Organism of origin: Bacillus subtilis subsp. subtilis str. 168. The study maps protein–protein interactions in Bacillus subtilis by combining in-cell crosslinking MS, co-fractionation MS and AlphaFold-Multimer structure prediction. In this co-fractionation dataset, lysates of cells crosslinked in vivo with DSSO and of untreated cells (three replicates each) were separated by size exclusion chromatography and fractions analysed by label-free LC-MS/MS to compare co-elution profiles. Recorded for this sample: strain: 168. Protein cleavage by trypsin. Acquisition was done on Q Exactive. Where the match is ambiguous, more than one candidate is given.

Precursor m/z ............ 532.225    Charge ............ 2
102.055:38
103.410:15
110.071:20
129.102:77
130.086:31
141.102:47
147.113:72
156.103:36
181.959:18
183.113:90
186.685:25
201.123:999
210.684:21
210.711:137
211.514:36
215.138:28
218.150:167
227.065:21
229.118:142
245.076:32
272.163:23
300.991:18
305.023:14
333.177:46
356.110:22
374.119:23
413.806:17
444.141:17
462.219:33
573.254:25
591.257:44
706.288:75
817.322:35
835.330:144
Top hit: DLEDEEDAK
Est. probability: 99%
Formula: C42H66N10O22
Calculated monoisotopic mass: 1062.4353 Da
Explained intensity: 78%
Backbone bonds with an ion: 7 of 8
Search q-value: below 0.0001
From protein: DNA-directed RNA polymerase subunit beta (rpoB, P37870)
Measured neutral mass: 1062.435 Da
Order not fixed by the main ion series: D1-L2
Annotated peaks:
ion	m/z
y1	147.113
y2	218.150
y3	333.177
y4	462.219
y5	591.257
y6	706.288
y7	835.330
b2	229.118
y1-H2O	129.102
y1-NH3	130.086
y5-H2O	573.254
y7-H2O	817.322
a2	201.123
int. ED-H2O	227.065
int. ED	245.076
int. EDE-H2O	356.110
int. EDE	374.119
imm E	102.055